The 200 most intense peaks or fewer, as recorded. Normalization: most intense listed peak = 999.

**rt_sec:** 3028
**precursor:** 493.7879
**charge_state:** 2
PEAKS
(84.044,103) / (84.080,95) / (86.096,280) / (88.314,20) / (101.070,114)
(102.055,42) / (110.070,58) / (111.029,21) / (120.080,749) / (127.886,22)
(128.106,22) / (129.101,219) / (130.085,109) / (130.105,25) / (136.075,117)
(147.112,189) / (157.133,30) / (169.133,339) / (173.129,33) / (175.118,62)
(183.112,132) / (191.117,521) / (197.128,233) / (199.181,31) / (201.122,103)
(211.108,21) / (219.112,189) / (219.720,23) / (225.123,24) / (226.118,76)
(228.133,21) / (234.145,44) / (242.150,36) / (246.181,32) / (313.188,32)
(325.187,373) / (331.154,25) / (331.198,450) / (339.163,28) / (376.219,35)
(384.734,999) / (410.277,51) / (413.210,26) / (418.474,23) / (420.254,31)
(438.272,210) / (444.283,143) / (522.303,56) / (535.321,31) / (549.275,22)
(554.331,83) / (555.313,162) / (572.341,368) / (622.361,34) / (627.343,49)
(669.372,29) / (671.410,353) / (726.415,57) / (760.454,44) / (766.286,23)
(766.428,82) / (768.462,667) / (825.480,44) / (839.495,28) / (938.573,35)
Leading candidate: FAPVQLPSK (0.99)
Monoisotopic mass: 985.5597 Da | From protein: DnaK family protein (TGME49_226830, S8F106) | Protein positions: 292-300 | Measured neutral mass: 985.561 Da | Order not fixed by the main ion series: none
Explained peaks:
m/z 147.112: y1
m/z 234.145: y2
m/z 331.198: y3
m/z 444.283: y4
m/z 572.341: y5
m/z 671.410: y6
m/z 768.462: y7
m/z 384.734: y7(2+)
m/z 839.495: y8
m/z 420.254: y8(2+)
m/z 219.112: b2
m/z 129.101: y1-H2O
m/z 130.085: y1-NH3
m/z 313.188: y3-H2O
m/z 554.331: y5-H2O
m/z 555.313: y5-NH3
m/z 376.219: y7-NH3(2+)
m/z 191.117: a2
m/z 169.133: PV-CO internal
m/z 197.128: PV internal
m/z 228.133: VQ internal
m/z 242.150: QL internal
m/z 325.187: PVQ internal
m/z 438.272: PVQL internal
m/z 535.321: PVQLP internal
m/z 622.361: PVQLPS internal
m/z 84.044: immonium Q-NH3
m/z 84.080: immonium K-NH3
m/z 86.096: immonium L/I
m/z 101.070: immonium Q
m/z 120.080: immonium F
m/z 130.105: y1-H2O M+1

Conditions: organism=Toxoplasma gondii ME49. Sample conditions: strain: ME49; extract: in-gel tryptic digest. Digestion: trypsin. The mass spectrometer was Orbitrap Eclipse.